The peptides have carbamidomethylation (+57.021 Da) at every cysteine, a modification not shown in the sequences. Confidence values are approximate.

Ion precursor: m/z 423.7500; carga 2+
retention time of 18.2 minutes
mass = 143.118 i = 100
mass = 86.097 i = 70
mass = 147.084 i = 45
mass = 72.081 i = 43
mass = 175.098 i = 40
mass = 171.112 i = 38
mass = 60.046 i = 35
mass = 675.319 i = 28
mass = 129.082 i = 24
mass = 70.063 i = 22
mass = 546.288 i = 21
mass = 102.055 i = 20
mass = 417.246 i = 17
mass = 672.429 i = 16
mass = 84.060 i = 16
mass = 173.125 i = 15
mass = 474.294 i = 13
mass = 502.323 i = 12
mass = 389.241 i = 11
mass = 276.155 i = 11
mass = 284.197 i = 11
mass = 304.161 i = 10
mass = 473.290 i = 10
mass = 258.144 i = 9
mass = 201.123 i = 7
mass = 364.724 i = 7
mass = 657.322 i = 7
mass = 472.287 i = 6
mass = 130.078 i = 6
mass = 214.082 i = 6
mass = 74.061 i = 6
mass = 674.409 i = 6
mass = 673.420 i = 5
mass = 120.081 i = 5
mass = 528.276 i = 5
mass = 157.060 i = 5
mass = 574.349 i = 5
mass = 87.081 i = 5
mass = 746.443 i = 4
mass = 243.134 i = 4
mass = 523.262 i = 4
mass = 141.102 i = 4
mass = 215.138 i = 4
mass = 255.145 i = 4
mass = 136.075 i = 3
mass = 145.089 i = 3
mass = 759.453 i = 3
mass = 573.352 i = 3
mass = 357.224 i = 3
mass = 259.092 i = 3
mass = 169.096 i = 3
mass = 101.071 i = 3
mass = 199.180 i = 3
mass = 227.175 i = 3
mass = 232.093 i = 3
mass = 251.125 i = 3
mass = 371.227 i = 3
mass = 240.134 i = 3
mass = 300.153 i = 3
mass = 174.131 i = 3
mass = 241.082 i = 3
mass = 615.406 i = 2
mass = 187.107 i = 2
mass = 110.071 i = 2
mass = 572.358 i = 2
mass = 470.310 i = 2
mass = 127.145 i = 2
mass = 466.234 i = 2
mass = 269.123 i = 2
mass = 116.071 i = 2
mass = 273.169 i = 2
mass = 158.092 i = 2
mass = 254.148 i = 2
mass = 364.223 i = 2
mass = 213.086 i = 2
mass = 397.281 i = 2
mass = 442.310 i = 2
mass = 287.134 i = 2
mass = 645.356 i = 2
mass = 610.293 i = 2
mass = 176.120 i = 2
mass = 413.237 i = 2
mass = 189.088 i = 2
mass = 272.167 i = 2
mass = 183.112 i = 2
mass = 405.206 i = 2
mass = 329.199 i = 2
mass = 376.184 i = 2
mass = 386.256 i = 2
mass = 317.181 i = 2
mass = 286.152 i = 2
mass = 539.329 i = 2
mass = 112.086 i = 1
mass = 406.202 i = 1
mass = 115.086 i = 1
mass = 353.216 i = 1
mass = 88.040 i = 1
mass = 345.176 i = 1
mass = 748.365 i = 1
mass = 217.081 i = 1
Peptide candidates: {"SSGLLIEK": 0.90}
Molecular formula: C37H67N9O13
Calculated monoisotopic mass: 845.4858 Da
Precursor mass error: -0.5 ppm
Explained intensity: 26%
Bond coverage: 6 of 7
Source protein: Mucin-2 (Muc2, Q80Z19)
Position in protein: 120-127
Precursor neutral mass: 845.485 Da
Peak assignments: [(86.10, "L/I immonium"), (60.05, "a1"), (102.06, "E immonium"), (672.43, "y6"), (502.32, "y4"), (389.24, "y3"), (276.16, "y2"), (284.20, "internal GLL"), (258.14, "y2-H2O"), (214.08, "b3-H2O"), (157.06, "b2-H2O"), (759.45, "y7"), (232.09, "b3"), (371.23, "y3-H2O"), (615.41, "y5"), (397.28, "internal GLLI"), (317.18, "a4"), (345.18, "b4")]

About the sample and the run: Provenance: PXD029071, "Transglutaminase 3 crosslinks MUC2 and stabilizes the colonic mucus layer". The material is from Mus musculus. Sample conditions: strain: C57BL/6N; material: colonic mucus, MUC2 gel band; genotype: wild type. The digest was prepared with trypsin. The data come from Q Exactive HF.